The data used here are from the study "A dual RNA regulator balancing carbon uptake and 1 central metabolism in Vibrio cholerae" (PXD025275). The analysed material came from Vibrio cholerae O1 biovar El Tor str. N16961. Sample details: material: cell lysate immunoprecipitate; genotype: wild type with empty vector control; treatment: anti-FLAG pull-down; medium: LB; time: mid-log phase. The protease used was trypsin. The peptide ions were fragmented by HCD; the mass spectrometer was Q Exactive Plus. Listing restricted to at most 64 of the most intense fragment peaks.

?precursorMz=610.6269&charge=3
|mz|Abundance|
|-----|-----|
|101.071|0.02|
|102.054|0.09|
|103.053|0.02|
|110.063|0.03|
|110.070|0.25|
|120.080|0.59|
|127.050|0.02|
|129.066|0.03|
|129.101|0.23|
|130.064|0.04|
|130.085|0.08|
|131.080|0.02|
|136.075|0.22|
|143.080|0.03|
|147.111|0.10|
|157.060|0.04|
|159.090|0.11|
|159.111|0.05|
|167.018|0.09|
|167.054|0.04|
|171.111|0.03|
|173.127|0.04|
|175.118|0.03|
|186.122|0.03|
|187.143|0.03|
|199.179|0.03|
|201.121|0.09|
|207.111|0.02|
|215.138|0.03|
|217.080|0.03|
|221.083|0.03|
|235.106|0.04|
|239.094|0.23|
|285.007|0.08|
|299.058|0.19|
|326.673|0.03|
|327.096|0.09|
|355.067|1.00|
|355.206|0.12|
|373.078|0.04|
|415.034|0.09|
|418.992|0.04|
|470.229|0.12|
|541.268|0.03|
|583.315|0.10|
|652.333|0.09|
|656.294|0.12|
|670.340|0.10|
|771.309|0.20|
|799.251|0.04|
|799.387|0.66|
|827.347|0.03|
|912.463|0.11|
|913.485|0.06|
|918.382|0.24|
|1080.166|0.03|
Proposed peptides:
1) TRPDLSEIFDDADHAK (confidence 99%)
Mods: none
Molecular formula: C78H120N22O29
Precursor error: -0.2 ppm
Explained intensity: 50%
Species: Vibrio cholerae
Precursor neutral mass: 1828.859 Da
Order taken from the database: T1-P3, F9-D10, A12-A15
Matched peaks: 102.054 imm(E), 110.070 imm(H), 120.080 imm(F), 129.101 y1-H2O, 130.085 y1-NH3, 147.111 y1, 201.121 y2-NH3, 217.080 int SE, 326.673 b6-H2O++, 355.206 b3, 470.229 b4, 541.268 y5, 583.315 b5, 652.333 b6-H2O, 656.294 y6, 670.340 b6, 799.387 b7, 912.463 b8, 918.382 y8